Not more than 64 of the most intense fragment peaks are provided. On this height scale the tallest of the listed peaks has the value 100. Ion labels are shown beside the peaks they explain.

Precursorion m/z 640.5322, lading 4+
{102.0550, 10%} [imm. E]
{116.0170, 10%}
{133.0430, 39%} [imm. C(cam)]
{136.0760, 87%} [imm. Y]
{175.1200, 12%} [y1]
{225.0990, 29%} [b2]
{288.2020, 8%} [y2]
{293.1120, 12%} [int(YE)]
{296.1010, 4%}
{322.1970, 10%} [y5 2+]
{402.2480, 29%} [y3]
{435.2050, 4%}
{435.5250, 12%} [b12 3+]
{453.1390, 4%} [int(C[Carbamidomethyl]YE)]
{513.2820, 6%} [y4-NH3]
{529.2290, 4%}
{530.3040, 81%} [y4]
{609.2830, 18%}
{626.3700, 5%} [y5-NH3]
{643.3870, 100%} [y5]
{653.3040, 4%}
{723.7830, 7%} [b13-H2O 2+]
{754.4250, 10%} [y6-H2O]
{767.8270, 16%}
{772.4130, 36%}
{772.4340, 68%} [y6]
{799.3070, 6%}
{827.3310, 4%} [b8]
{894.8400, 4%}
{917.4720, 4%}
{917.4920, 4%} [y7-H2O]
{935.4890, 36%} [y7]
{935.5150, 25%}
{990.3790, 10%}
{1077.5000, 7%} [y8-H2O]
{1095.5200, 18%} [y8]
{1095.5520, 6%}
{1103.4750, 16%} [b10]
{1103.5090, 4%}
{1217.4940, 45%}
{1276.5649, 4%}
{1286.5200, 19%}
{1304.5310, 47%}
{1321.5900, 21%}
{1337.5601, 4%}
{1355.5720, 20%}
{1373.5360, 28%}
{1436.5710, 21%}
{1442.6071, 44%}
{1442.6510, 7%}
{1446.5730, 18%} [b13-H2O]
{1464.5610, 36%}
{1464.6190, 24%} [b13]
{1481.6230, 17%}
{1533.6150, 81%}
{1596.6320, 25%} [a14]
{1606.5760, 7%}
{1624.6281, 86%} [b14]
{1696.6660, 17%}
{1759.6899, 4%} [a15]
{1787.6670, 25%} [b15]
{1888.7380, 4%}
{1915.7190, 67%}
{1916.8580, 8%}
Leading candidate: SHSGYGTHYLNSC[Carbamidomethyl]C[Carbamidomethyl]YELQNLR, very high
PTMs: carbamidomethylation on C13 and carbamidomethylation on C14 | Elemental formula: C108H159N33O36S2 | Precursor mass error: -2.7 ppm | Explained intensity: 55% | Cleavages seen: 12 of 20 | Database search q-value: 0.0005 | Protein match: 2S albumin seed storage protein (LOC107959765, A0A1U8PKJ6) | Residues: 65-85 | Species: Gossypium hirsutum | Neutral mass: 2558.100 Da | Stretches of unproven order: S1-H2, S3-H8, Y9-L10, N11-S12

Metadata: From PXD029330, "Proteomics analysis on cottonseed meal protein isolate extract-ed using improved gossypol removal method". Taxonomy: Gossypium hirsutum. Alkaline protein extraction and acid precipitation, then 0.34 M phosphoric acid in 95% ethanol gossypol removal. Filter-based trypsin digestion. Nano-LC C18, 75 min gradient, TripleTOF 6600 data-dependent acquisition, top 30 precursors. The digest was prepared with trypsin. Analysis was carried out on TripleTOF 6600.